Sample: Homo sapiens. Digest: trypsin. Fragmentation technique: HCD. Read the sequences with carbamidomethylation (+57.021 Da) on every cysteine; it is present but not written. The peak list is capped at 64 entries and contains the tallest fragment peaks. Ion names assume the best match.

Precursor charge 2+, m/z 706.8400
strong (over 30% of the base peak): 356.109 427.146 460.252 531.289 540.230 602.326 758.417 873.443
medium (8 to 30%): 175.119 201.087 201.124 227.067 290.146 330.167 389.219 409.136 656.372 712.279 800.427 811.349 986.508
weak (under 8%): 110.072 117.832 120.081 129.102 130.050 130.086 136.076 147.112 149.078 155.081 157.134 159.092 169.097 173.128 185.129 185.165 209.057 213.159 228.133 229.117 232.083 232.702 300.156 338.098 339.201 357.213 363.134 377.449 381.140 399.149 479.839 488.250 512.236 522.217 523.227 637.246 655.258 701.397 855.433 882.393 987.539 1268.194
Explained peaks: 175.12 (y1) | 290.15 (y2) | 389.22 (y3) | 460.25 (y4) | 531.29 (y5) | 602.33 (y6) | 701.40 (y7) | 758.42 (y8) | 873.44 (y9) | 227.07 (b2) | 356.11 (b3) | 427.15 (b4) | 540.23 (b5) | 655.26 (b6) | 712.28 (b7) | 811.35 (b8) | 882.39 (b9) | 855.43 (y9-H2O) | 209.06 (b2-H2O) | 338.10 (b3-H2O) | 409.14 (b4-H2O) | 522.22 (b5-H2O) | 637.25 (b6-H2O) | 399.15 (a4) | 512.24 (a5) | 157.13 (internal-AL-CO) | 185.13 (internal-AL) | 201.09 (internal-EA) | 201.12 (internal-LD-CO) | 228.13 (internal-GVA) | 229.12 (internal-LD) | 300.16 (internal-ALD)
Best hit: [Gln->pyro-Glu]-QDEALDGVAAAVDR
Probability correct: 90%
Modifications: cyclisation to pyroglutamate on the N-terminus; Elemental formula: C58H93N17O24; Monoisotopic mass: 1411.6579 Da; From protein: Synaptosomal-associated protein 47 (SNAP47, Q5SQN1); Residues: 435-448; Species: Homo sapiens; Order not fixed by the main ion series: Q1-D2